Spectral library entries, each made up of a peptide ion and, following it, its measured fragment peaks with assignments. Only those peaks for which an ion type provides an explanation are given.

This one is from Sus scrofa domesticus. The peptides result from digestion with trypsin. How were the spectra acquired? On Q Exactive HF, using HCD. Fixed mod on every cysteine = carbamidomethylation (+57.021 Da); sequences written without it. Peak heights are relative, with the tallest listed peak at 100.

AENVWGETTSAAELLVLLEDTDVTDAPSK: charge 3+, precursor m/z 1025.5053
227.175 10 int. LL
234.145 17 y2
313.187 10 y3-H2O
315.130 47 b3
331.198 100 y3
386.201 29 a4
402.235 60 y4
414.199 47 b4
517.263 20 y5
572.284 12 a5
600.274 33 b5
618.311 40 y6
657.296 9 b6
717.378 21 y7
769.309 11 b7-NH3
786.341 18 b7
832.404 22 y8
933.442 25 y9
1048.479 45 y10
1159.525 23 y11-H2O
1177.521 70 y11
1290.609 58 y12
1329.564 12 b13-NH3
1346.580 34 b13
1403.697 37 y13
1459.666 16 b14
1502.742 18 y14
ID confidence: near certain

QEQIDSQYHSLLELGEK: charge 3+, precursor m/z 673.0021
147.113 39 y1
216.097 17 int. SQ
230.114 24 a2
240.098 43 b2-H2O
241.082 54 b2-NH3
258.108 31 b2
333.177 59 y3
368.157 22 b3-H2O
369.140 100 b3-NH3
446.262 57 y4
513.285 31 y9(2+)
575.302 28 y5
596.267 27 b5-H2O
599.761 13 b10-H2O(2+)
600.265 14 b10-H2O(2+) 13C
666.998 40 precursor-H2O(3+)
688.388 27 y6
702.363 38 y12(2+)
751.369 17 y13-NH3(2+)
759.875 67 y13(2+)
777.370 15 b13-H2O(2+)
801.471 27 y7
811.361 23 b7-H2O
816.419 27 y14(2+)
871.938 28 y15-NH3(2+)
888.506 91 y8
1025.563 49 y9
1188.623 33 y10
ID confidence: near certain